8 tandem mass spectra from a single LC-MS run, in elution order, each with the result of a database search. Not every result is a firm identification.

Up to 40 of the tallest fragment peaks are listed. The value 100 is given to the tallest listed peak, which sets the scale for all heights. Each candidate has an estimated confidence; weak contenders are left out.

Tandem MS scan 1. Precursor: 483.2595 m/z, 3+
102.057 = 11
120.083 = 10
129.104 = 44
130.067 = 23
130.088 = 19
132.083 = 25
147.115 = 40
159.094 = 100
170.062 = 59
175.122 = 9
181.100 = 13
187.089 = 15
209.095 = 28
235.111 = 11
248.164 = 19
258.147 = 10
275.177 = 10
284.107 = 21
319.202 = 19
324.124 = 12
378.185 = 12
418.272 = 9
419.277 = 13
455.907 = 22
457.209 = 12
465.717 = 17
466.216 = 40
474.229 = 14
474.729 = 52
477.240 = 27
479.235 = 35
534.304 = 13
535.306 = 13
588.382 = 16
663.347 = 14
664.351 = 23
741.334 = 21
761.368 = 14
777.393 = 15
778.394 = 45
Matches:
- KPAEM(ox)TGESLIQK (confidence 90%)
PTMs: oxidation on M5; Matched intensity: 10%; Source protein: 2,3-bisphosphoglycerate-independent phosphoglycerate mutase (gpmI, A0A2R7ZYQ7); Residues: 497-509
Marked peaks:
y1-NH3	130.088
y1	147.115
y2-NH3	258.147
y2	275.177
y5	588.382

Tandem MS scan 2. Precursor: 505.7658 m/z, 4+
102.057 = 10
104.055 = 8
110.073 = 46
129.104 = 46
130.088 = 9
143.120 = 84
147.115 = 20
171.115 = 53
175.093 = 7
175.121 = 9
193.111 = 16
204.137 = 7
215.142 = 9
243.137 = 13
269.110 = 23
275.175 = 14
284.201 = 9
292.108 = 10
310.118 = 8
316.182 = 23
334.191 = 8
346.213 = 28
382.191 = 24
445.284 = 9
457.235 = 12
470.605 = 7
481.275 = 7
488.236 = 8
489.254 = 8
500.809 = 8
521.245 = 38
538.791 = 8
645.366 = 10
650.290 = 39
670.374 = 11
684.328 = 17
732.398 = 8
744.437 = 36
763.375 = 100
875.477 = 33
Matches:
- EELKSDLEDTKDTAVAGAK (confidence 90%)
PTMs: none; Matched intensity: 25%
Marked peaks:
a1	102.057
y1-H2O	129.104
y1-NH3	130.088
y1	147.115
y3	275.175
y4	346.213
y5	445.284
y10(2+)	481.275
b9-H2O(2+)	521.245
y11(2+)	538.791
b6-H2O	684.328
y8	732.398

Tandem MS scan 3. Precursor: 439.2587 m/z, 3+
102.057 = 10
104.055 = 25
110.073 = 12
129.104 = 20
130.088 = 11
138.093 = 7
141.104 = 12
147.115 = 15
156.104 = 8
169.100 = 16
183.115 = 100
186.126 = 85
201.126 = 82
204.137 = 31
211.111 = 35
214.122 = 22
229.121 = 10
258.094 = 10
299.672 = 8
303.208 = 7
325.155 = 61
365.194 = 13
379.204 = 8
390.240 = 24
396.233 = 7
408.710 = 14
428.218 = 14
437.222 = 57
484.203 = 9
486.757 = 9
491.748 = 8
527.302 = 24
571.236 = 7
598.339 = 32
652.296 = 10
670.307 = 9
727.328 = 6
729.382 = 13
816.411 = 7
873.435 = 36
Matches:
- INEVTKEEIIK (confidence 60%)
- something else (confidence 40%)
Marked peaks:
y1-NH3	130.088
y1	147.115
b2-NH3	211.111

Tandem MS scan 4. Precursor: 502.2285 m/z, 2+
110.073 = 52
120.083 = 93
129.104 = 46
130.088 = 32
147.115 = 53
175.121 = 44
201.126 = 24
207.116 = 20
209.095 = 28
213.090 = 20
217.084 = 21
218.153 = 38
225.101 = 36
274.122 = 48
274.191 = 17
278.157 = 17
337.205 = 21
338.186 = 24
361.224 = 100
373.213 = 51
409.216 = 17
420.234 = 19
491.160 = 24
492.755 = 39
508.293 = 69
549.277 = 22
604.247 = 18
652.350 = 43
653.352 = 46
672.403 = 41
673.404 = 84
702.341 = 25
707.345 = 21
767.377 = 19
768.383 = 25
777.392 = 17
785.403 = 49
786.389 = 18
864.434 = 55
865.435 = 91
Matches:
- DWDDVPEK (confidence 90%)
PTMs: none; Matched intensity: 14%; Source protein: Fe-S cluster assembly protein SufB (sufB, A0AAW8RE25); Residues: 90-97
Marked peaks:
y1-NH3	130.088
y1	147.115
a2	274.122
y3	373.213
y6	702.341

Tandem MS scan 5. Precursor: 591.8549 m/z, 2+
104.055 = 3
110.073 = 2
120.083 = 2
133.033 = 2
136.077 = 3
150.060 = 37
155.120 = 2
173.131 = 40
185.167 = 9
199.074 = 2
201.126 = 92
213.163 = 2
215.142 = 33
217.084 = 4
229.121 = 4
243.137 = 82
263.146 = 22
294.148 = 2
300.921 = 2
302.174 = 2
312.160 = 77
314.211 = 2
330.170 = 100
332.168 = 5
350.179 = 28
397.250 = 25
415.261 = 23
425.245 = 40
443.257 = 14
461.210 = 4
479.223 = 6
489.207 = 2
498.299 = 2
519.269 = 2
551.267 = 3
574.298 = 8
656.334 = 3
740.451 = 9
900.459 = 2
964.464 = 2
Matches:
- VELTPVAVAAGR (confidence 55%)
- VETLPVAVAAGR (confidence 5%)
- something else (confidence 40%)
The peaks leave doubt about the order of one residue pair.
Marked peaks (top candidate):
a2	201.126
b2	229.121
a3	314.211
b4-H2O	425.245
b4	443.257
y8	740.451

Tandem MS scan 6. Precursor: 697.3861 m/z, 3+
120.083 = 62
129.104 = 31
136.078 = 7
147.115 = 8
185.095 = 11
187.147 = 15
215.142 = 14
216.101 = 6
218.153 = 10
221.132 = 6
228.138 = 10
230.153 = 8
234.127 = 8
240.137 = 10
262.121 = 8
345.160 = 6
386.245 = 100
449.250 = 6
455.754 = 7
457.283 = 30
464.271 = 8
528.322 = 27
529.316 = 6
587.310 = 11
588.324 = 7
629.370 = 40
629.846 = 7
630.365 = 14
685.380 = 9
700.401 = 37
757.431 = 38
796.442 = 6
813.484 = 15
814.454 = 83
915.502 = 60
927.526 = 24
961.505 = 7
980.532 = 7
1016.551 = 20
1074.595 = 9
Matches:
- ITKEDILNFTTGGATAAPAAK (confidence 99%)
PTMs: none; Matched intensity: 90%; Source protein: Dihydrolipoamide acetyltransferase component of pyruvate dehydrogenase complex (CKN69_11240, A0A7Z8G3R1); Residues: 264-284
Marked peaks:
imm(F)	120.083
y1-H2O	129.104
y1	147.115
a2	187.147
b2	215.142
internal-TGG	216.101
y2	218.153
internal-LN	228.138
internal-TK	230.153
internal-NF-CO	234.127
internal-AAP	240.137
internal-NF	262.121
y4	386.245
y11-H2O(2+)	449.250
b8-NH3(2+)	455.754
y5	457.283
b8(2+)	464.271
y6	528.322
b5	587.310
b10(2+)	588.324
y7	629.370
b11-H2O(2+)	629.846
b6	700.401
y9	757.431
b7	813.484
y10	814.454
y11	915.502
b8	927.526
y12	1016.551
b9	1074.595

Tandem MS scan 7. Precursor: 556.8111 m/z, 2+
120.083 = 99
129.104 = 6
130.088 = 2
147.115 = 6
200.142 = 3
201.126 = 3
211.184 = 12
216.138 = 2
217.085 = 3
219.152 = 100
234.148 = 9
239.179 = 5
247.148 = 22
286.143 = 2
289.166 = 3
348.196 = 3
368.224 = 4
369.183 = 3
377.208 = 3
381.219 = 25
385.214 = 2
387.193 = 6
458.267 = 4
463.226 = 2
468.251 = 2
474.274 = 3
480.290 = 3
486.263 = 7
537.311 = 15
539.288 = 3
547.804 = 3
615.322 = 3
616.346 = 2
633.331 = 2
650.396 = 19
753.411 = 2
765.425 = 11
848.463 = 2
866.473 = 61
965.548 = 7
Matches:
- FVTDLGVFSK (confidence 99%)
PTMs: none; Matched intensity: 89%
Marked peaks:
imm(F)	120.083
y1-H2O	129.104
y1-NH3	130.088
y1	147.115
internal-VT	201.126
y2-H2O	216.138
internal-TD	217.085
a2	219.152
y2	234.148
b2	247.148
internal-DLG	286.143
b3	348.196
y3	381.219
internal-DLGV	385.214
internal-TDLG	387.193
b4	463.226
y9-H2O(2+)	474.274
y4	480.290
y5	537.311
prec-H2O(2+)	547.804
b6-H2O	615.322
b6	633.331
y6	650.396
y7	765.425
y8-H2O	848.463
y8	866.473
y9	965.548

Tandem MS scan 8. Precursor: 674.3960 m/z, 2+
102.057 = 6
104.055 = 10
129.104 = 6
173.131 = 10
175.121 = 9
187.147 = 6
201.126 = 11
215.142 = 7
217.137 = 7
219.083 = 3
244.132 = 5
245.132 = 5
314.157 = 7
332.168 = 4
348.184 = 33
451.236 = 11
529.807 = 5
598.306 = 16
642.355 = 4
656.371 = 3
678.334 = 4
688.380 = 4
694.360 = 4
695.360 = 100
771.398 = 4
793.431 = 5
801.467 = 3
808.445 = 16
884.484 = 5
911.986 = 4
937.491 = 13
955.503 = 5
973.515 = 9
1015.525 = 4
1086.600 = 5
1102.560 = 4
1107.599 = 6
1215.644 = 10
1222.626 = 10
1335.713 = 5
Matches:
- TILNLVTEAFAR (confidence 90%)
PTMs: none; Matched intensity: 8%
Marked peaks:
y1	175.121
a2	187.147
b2	215.142
y6	694.360
y7	793.431

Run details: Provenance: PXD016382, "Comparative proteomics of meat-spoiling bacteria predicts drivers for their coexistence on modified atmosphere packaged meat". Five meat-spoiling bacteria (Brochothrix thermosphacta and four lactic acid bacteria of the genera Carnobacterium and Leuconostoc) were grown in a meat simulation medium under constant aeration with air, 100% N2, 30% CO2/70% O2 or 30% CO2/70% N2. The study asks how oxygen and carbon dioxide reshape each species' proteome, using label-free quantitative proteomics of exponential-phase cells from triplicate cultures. Conditions of this sample: material: bacterial cells; medium: meat simulation medium; time: exponential growth phase. The enzyme used for digestion was trypsin. Mass spectrometer Q Exactive HF-X, fragmentation HCD.